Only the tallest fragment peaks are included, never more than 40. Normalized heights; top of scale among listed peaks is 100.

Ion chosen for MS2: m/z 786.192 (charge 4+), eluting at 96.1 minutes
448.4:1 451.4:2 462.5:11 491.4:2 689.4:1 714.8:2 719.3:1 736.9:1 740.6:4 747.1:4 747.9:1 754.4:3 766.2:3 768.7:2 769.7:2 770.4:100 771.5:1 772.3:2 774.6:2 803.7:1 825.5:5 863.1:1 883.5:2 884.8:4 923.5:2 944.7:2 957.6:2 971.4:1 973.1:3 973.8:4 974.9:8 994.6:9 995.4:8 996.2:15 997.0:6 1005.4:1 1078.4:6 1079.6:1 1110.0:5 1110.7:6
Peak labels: {"y10^2": 768.7, "y11^2 +N": 825.5, "y16^2": 1110.0, "y16^3": 740.6, "b1 +[TMTpro]-W": 491.4, "b2^2 +K[TMTpro]": 462.5, "b7^2": 747.1}
Peptide call: [TMTpro]-WK[TMTpro]PPM[Oxidation]IDNPSYQGIWK[TMTpro]PR
Probability: 90%
PTMs: a TMTpro tag on the N-terminus, a TMTpro tag on K2, oxidation on M5 and a TMTpro tag on K16; Elemental formula: C128[13C]21H228N30[15N]6O35S; Protein match: Calnexin (CANX, P27824); Location: 383-400; Observed mass: 3140.739 Da

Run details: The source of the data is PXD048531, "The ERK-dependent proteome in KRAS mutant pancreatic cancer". The sample is from Homo sapiens. Sample conditions: material: cultured cells; health: pancreatic ductal adenocarcinoma (KRAS mutant); extract: total peptides (global proteome); multiplexed conditions: SCH772984 1 uM vs vehicle (DMSO), 1 h and 24 h; fraction: 16. enzyme=trypsin. Fragment spectra were generated by CID and measured on Orbitrap Fusion Lumos. Low-resolution MS/MS; allow 0.5 m/z on fragment masses.